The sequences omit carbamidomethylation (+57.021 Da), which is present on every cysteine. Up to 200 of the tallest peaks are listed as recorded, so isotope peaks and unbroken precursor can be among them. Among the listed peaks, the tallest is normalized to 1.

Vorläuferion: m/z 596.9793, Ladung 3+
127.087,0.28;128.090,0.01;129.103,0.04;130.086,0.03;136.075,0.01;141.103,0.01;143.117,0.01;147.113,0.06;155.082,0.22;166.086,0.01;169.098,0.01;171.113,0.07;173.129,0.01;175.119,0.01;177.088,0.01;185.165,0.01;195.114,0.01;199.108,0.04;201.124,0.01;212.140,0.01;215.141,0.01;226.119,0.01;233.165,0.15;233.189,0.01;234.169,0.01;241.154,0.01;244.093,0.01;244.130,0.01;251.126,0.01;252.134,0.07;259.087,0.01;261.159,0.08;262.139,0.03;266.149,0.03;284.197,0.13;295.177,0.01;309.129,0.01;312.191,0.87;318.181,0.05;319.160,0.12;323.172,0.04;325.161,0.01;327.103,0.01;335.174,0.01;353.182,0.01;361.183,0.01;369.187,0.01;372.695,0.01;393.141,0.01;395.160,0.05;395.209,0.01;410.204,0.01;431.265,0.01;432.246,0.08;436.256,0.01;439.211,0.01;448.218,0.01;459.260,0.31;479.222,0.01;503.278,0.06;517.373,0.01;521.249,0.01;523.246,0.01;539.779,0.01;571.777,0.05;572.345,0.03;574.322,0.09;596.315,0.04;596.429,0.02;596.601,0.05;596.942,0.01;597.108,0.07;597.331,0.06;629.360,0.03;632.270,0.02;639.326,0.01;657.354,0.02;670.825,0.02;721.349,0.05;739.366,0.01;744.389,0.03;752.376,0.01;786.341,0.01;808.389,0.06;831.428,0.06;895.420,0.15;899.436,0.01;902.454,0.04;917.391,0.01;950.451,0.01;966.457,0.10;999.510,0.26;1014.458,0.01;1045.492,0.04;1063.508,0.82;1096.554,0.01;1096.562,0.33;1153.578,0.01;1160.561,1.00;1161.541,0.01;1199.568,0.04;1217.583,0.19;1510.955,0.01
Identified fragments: 1160.561 = y12, 312.191 = b3, 1063.508 = y11, 1096.562 = y12-CH4SO, 459.260 = b4, 127.087 = GP-CO internal, 999.510 = y11-CH4SO, 155.082 = GP internal, 1217.583 = y13, 895.420 = y9, 233.165 = IF-CO internal, 284.197 = a3, 319.160 = y3, 966.457 = y10, 574.322 = y6, 261.159 = IF internal, 432.246 = y4, 171.113 = a2, 252.134 = GPP internal, 147.113 = y1, 808.389 = y8, 503.278 = y5, 721.349 = y7, 318.181 = FLG internal, 571.777 = y12-H2O^2, 199.108 = b2, 1199.568 = y13-H2O, 902.454 = y10-CH4SO, 1045.492 = y11-H2O, 323.172 = GPPA internal, 129.103 = y1-H2O, 266.149 = PPA internal, 629.360 = b6, 744.389 = y8-CH4SO, 130.086 = y1-NH3, 572.345 = b5, 262.139 = y2, 657.354 = y7-CH4SO, 1153.578 = y13-CH4SO, 141.103 = PA-CO internal, 361.183 = y7^2, 169.098 = PA internal, 234.169 = IF-CO internal+i, 353.182 = PPAS internal, 523.246 = y11-H2O^2, 128.090 = GP-CO internal+i, 195.114 = PP internal, 439.211 = y9-H2O^2, 739.366 = y15^2, 244.130 = y2-H2O, 448.218 = y9^2, 431.265 = a4, 393.141 = ASSM[Oxidation] internal
Best match: [Formyl]-GIIFLGPPASSM[Oxidation]AALGDK, probable
Molecular formula: C80H129N19O25S | Calculated monoisotopic mass: 1787.9128 Da | Precursor error: +1.8 ppm | Order not shown by the fragments: G1-I2

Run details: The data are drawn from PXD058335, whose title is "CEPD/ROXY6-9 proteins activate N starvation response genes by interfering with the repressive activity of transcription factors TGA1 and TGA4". The sample was sourced from Arabidopsis thaliana. Conditions of this sample: strain: Col-0; material: root; treatment: biotin 150 µM, 1 h; extract: streptavidin pull-down of biotinylated proteins. Protein digestion was performed with trypsin. The spectra were recorded on Q Exactive HF. Multiply charged fragments may be listed at their singly charged m/z, since the data were charge-deconvoluted.